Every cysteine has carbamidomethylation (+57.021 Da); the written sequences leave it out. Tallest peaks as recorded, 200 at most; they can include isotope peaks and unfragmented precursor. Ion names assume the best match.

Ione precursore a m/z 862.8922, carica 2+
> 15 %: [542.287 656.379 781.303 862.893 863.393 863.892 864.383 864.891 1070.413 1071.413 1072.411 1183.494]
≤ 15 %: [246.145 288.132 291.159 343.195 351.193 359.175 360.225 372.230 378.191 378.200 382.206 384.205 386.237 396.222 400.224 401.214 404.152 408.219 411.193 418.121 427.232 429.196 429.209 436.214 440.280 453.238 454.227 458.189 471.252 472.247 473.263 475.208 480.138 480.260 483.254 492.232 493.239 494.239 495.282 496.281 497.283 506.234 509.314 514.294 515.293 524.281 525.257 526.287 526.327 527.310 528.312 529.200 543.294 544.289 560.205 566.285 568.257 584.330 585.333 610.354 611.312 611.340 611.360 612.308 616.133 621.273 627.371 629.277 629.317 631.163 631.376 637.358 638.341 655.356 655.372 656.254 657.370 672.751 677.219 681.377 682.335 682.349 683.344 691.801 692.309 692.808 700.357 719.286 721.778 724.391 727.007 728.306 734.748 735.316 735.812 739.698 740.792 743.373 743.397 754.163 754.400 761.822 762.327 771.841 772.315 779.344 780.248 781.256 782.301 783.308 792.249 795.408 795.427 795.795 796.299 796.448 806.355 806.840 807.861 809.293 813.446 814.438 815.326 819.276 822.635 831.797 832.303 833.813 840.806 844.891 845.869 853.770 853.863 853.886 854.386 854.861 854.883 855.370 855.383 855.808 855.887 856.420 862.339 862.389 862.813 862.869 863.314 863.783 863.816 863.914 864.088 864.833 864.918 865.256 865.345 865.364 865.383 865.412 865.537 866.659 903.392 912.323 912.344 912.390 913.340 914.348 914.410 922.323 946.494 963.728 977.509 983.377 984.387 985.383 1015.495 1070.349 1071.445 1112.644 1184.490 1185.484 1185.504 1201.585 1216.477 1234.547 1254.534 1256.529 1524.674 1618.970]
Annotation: y3 +GSK at 291.159 | y4 +S at 378.191 | y5 +N at 492.232 | y6 +E at 621.273 | y7 +C at 781.303 | y8 +M at 912.344 | y9 +A at 983.377 | y10 +S at 1070.413 | y11 +I at 1183.494 | y12 +A at 1254.534 | y13++ +Q at 691.801 | y14++ +S at 735.316 | y16++ +AA at 806.355 | b4 at 343.195 | b5 +Q at 471.252 | b6 +A at 542.287 | b7 +I at 655.372 | b9 +SA at 813.446 | y5-NH3 at 475.208 | y15-H2O++ at 761.822 | y15-NH3++ at 762.327 | b5-H2O at 453.238 | b5-NH3 at 454.227 | b6-H2O at 524.281 | b6-NH3 at 525.257 | b7-H2O at 637.358 | b7-NH3 at 638.341 | b8-H2O at 724.391 | b9-H2O at 795.427 | a6 at 514.294 | a7 at 627.371 | prec-H2O++ at 853.886 | prec++ at 862.893 | y5 iso1 at 493.239 | b6 iso1 at 543.294 | y13++ iso1 at 692.309 | y13++ iso2 at 692.808 | y14++ iso1 at 735.812 | y7 iso1 at 782.301 | y7 iso2 at 783.308 | prec-H2O++ iso1 at 854.386 | prec-H2O++ iso2 at 854.883 | prec-H2O++ iso3 at 855.383 | prec++ iso1 at 863.393 | prec++ iso2 at 863.892 | y8 iso1 at 913.340 | y8 iso2 at 914.348 | y9 iso1 at 984.387 | y10 iso1 at 1071.413 | y10 iso2 at 1072.411 | y11 iso1 at 1184.490 | y11 iso2 at 1185.504
Ranking:
* IAASQAISAMCENSGSK 99%
Explained intensity: 54%
Bonds covered: 13 of 16
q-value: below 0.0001
Order taken from the database: G15-K17

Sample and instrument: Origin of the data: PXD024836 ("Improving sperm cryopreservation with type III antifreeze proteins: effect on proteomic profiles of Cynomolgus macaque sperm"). The sample: organism: Macaca fascicularis; material: sperm. Digest: trypsin. The data come from timsTOF Pro.